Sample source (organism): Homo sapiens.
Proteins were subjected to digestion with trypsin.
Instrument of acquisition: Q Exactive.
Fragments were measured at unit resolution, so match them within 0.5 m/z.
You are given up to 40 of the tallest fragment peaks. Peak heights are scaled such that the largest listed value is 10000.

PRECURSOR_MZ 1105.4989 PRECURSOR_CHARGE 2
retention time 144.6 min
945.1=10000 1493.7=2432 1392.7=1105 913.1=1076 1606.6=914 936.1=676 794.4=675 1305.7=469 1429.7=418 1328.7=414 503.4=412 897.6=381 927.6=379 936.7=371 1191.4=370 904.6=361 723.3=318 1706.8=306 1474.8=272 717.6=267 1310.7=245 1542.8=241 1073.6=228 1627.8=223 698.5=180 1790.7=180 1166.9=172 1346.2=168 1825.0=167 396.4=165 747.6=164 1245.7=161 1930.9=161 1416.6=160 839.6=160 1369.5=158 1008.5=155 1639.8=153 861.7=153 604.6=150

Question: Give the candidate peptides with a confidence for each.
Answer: SAYPGQITSNM[+15.9949]FCAGYLEGGK
Match probability: 99%
Also possible: none found

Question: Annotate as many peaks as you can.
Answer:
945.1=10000[y18++] 1493.7=2432[y14] 1392.7=1105[y13] 913.1=1076[unassigned] 1606.6=914[y15] 936.1=676[y18-H2O++] 794.4=675[y8] 1305.7=469[y12] 1429.7=418[unassigned] 1328.7=414[unassigned] 503.4=412[y5] 897.6=381[y9] 927.6=379[unassigned] 936.7=371[unassigned] 1191.4=370[y11] 904.6=361[unassigned] 723.3=318[y7] 1706.8=306[unassigned] 1474.8=272[unassigned] 717.6=267[b7] 1310.7=245[unassigned] 1542.8=241[unassigned] 1073.6=228[unassigned] 1627.8=223[unassigned] 698.5=180[unassigned] 1790.7=180[unassigned] 1166.9=172[unassigned] 1346.2=168[unassigned] 1825.0=167[unassigned] 396.4=165[unassigned] 747.6=164[unassigned] 1245.7=161[unassigned] 1930.9=161[unassigned] 1416.6=160[b13] 839.6=160[unassigned] 1369.5=158[unassigned] 1008.5=155[unassigned] 1639.8=153[unassigned] 861.7=153[unassigned] 604.6=150[unassigned]

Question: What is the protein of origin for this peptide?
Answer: Serine protease 1 (PRSS1, P00760, Bos taurus), residues 173 to 193.

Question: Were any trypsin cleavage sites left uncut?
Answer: No.

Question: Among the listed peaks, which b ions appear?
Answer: b7 and b13.